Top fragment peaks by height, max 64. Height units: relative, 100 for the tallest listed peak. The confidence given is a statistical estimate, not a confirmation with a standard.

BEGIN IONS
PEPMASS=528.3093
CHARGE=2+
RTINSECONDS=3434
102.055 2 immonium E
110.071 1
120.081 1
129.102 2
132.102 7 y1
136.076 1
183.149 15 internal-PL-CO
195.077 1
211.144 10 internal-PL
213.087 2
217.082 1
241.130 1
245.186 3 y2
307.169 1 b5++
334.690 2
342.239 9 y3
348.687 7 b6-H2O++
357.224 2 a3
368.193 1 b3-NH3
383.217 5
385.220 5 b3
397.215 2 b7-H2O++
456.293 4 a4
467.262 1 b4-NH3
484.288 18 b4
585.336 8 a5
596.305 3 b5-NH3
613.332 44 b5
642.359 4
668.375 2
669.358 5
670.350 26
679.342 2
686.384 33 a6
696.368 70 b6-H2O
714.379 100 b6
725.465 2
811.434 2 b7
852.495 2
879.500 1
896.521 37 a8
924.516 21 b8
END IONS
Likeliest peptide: REVVETPLL (99%)
PTMs: none | Error: +1.7 ppm | Explained intensity: 87% | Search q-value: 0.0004 | Protein match: 26S proteasome regulatory subunit 7 (PSMC2, P35998) | Protein positions: 188-196 | Organism: Homo sapiens | Measured neutral mass: 1054.604 Da

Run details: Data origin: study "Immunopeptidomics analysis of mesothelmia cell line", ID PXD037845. Sample origin: Homo sapiens. Enzyme field: none; sample not digested. MS used: Orbitrap Fusion.